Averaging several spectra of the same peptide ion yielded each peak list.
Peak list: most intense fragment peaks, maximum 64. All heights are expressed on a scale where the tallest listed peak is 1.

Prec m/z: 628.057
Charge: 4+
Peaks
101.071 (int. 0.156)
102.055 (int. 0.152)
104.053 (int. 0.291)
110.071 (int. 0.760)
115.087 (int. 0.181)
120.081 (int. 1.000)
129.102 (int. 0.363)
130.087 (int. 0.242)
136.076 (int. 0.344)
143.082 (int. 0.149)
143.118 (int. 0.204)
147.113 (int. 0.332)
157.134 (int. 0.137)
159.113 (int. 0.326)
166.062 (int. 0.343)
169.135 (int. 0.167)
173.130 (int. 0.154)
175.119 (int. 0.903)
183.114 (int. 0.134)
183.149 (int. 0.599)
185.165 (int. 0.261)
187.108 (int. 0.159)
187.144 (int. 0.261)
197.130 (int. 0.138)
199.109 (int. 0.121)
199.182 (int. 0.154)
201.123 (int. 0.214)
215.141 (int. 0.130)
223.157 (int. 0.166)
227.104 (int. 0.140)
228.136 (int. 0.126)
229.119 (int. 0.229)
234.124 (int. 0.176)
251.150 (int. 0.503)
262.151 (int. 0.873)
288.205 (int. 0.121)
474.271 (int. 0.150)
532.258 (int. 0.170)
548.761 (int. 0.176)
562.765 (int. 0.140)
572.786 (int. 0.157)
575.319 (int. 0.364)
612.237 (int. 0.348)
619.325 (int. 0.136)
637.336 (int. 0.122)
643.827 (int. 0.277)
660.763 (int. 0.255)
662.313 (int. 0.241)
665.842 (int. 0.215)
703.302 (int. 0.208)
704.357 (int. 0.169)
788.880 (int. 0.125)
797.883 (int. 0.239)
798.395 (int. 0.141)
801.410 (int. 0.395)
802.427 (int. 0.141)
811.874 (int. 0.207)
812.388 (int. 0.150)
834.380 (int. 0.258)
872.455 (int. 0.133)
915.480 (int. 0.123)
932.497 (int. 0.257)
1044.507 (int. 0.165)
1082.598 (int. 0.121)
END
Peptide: IHLDASM[Oxidation]SCAGDPIPLAPETVAER
Confidence in the match: 85%
PTMs: oxidation on M7
Elemental formula: C106H173N29O37S2
Explained intensity: 29%
Bonds covered: 9 of 23
Protein match: D-tagatose-1,6-bisphosphate aldolase subunit GatZ (gatZ, P0C8J8)
Position in protein: 121-144
Taxon: Escherichia coli
Fragment annotation:
Imm-E 102.055
Imm-M 104.053
Imm-H 110.071
y1 175.119
a2 223.157
y4-NH3 2+ 229.119
b2 251.150
y4 474.271
y5 575.319
b6-H2O 619.325
b6 637.336
y6 704.357
y7 801.410
y7 isotope 802.427
y8 872.455
y10 1082.598

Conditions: Source organism: Escherichia coli. Tandem mass spectra were obtained by HCD.